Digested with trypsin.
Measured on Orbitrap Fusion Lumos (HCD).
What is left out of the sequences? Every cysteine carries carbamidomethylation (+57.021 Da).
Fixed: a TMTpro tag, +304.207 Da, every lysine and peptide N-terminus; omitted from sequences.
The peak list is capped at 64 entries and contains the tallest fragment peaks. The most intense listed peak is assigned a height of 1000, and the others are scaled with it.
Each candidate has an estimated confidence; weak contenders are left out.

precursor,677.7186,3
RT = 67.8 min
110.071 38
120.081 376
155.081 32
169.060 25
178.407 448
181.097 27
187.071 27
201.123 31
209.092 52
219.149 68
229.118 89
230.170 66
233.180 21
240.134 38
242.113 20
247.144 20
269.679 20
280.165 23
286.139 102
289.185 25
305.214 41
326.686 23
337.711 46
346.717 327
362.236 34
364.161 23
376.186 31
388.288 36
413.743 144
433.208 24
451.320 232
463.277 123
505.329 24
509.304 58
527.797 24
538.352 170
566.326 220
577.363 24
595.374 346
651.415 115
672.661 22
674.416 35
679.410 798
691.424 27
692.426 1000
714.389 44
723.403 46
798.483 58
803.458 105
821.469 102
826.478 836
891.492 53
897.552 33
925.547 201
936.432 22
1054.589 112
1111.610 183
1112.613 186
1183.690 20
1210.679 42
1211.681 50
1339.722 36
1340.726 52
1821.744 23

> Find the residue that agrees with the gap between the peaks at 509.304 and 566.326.
The two peaks differ by 57.022; this matches glycine (G), residue mass 57.021.

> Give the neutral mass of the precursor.
The neutral mass is 2030.134 Da, from (m/z − 1.00728) × 3.

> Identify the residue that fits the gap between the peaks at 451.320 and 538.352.
Gap of 87.032 observed, consistent with residue mass 87.032 for serine (S).

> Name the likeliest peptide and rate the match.
1. GFGIFVEGVEPGSK | very strong

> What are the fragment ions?
120.081 immonium F
155.081 int. PG
169.060 int. EG-H2O
187.071 int. EG
201.123 int. VE-CO
219.149 int. FV-CO
229.118 int. VE
242.113 int. PGS
247.144 int. FV
269.679 y2 2+
286.139 int. VEG
289.185 y3-H2O 2+
305.214 tag ion
337.711 y4-H2O 2+
346.717 y4 2+
362.236 b1
376.186 int. FVE
433.208 int. FVEG
451.320 y1
509.304 b2
538.352 y2
566.326 b3
577.363 y3-H2O
595.374 y3
651.415 a4
674.416 y4-H2O
679.410 b4
692.426 y4
798.483 a5
803.458 y5-H2O
821.469 y5
826.478 b5
897.552 a6
925.547 b6
1054.589 b7
1111.610 b8
1112.613 b8 isotope
1210.679 b9
1211.681 b9 isotope
1339.722 b10
1340.726 b10 isotope

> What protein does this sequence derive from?
Rap guanine nucleotide exchange factor 6 (RAPGEF6, Q8TEU7), residues 553 to 566.

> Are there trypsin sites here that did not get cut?
Count: 0.

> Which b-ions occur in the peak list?
b1, b2, b3, b4, b5, b6, b7, b8, b9 and b10.

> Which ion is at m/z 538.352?
That's y2 at m/z 538.352, in other words the last 2 residues (SK), charge 1+.